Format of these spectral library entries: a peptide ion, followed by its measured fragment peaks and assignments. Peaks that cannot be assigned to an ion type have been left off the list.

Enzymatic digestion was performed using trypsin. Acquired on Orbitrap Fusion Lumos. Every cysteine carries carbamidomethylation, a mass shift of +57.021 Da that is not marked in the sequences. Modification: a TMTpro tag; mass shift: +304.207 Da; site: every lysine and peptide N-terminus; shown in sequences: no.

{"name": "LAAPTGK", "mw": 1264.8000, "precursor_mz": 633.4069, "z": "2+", "m_z": [305.214, 353.725, 390.302, 418.298, 451.321, 461.341, 489.335, 508.339, 532.380, 560.371, 609.390, 624.402, 706.441, 758.478, 777.478, 848.515], "relInt": [276, 33, 188, 519, 131, 30, 568, 139, 79, 596, 95, 29, 999, 53, 264, 261], "assignment": ["whole tag", "y4++", "a1+", "b1+", "y1+", "a2+", "b2+", "y2+", "a3+", "b3+", "y3+", "precursor-H2O++", "y4+", "b5+", "y5+", "y6+"]}
Confidence: 0.99

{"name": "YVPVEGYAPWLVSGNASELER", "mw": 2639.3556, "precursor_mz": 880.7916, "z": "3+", "m_z": [136.075, 175.118, 256.144, 284.138, 305.213, 326.170, 355.175, 383.191, 397.222, 417.244, 468.276, 496.290, 539.351, 567.345, 633.318, 704.356, 735.468, 763.466, 818.397, 875.122, 875.418, 892.508, 949.528, 962.449, 1061.518, 1084.599, 1112.592, 1174.603, 1183.628, 1360.683, 1457.733], "relInt": [361, 156, 264, 488, 62, 69, 44, 43, 283, 71, 278, 65, 65, 999, 65, 59, 45, 309, 70, 58, 338, 157, 553, 622, 558, 64, 225, 381, 380, 101, 429], "assignment": ["immonium Y", "y1+", "internal PW-CO", "internal PW", "whole tag", "internal PVE", "internal APW", "internal PVEG", "internal PWL", "y3+", "b1+", "internal PWLV", "a2+", "b2+", "y5+", "y6+", "a4+", "b4+", "y7+", "precursor-NH3+++", "y8+", "b5+", "b6+", "y9+", "y10+", "a7+", "b7+", "y11+", "b8+", "y12+", "y13+"]}
Confidence: 0.99

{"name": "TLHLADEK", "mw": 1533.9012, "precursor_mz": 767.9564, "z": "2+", "m_z": [305.214, 378.266, 406.262, 451.320, 519.345, 580.362, 628.408, 656.404, 695.388, 758.952, 840.525, 879.512, 955.554, 1016.567, 1084.598, 1129.649], "relInt": [291, 106, 688, 486, 755, 607, 350, 999, 421, 163, 375, 520, 683, 541, 257, 240], "assignment": ["whole tag", "a1+", "b1+", "y1+", "b2+", "y2+", "a3+", "b3+", "y3+", "precursor-H2O++", "b5+", "y5+", "b6+", "y6+", "b7+", "y7+"]}
Confidence: 0.99

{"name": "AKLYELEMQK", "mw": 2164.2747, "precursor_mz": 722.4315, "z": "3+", "m_z": [305.215, 376.252, 404.780, 451.319, 579.380, 607.376, 663.912, 728.437, 821.456, 839.459, 952.544, 1455.878, 1456.890], "relInt": [398, 166, 205, 999, 269, 585, 269, 381, 142, 201, 170, 126, 129], "assignment": ["whole tag", "b1+", "b2++", "y1+", "y2+", "b5++", "b6++", "b7++", "y4-H2O+", "y4+", "y5+", "b7+", "b7+ isotope"]}
Confidence: 0.99

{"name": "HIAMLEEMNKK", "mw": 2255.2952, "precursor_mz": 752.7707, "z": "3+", "m_z": [305.214, 313.700, 379.221, 414.278, 442.274, 451.322, 499.334, 500.283, 527.361, 555.357, 564.804, 564.857, 626.394, 629.381, 693.898, 746.765, 757.431, 815.959, 851.483, 870.516, 883.617, 908.023, 997.666, 999.563, 1257.746, 1499.871], "relInt": [259, 217, 164, 311, 999, 418, 84, 140, 98, 502, 127, 220, 487, 103, 134, 99, 297, 168, 292, 145, 114, 321, 158, 215, 109, 181], "assignment": ["whole tag", "b3++", "b4++", "a1+", "b1+", "y1+", "y3++", "b6++", "a2+", "b2+", "b7++", "y4++", "b3+", "y5++", "y6++", "precursor-H2O+++", "b4+", "y8++", "y9++", "b5+", "y2+", "y10++", "y3+", "b6+", "y5+", "y7+"]}
Confidence: 0.99

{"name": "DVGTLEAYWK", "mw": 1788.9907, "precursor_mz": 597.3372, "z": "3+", "m_z": [136.075, 159.091, 215.138, 243.133, 305.213, 310.689, 319.202, 420.240, 451.319, 491.315, 519.309, 576.330, 637.398, 649.383, 659.367, 677.378, 762.469, 772.452, 790.461, 800.460, 871.496, 891.510, 901.494, 919.503, 962.548, 990.540, 1000.541, 1125.612, 1153.598], "relInt": [351, 216, 23, 113, 61, 217, 44, 154, 999, 23, 156, 212, 896, 84, 553, 859, 50, 67, 340, 218, 88, 27, 28, 380, 27, 318, 28, 28, 58], "assignment": ["immonium Y", "immonium W", "internal TL", "internal LE", "whole tag", "y2-NH3++", "y2++", "b1+", "y1+", "a2+", "b2+", "b3+", "y2+", "a4+", "b4-H2O+", "b4+", "a5+", "b5-H2O+", "b5+", "y3+", "y4+", "a6+", "b6-H2O+", "b6+", "a7+", "b7+", "y5+", "a8+", "b8+"]}
Confidence: 0.99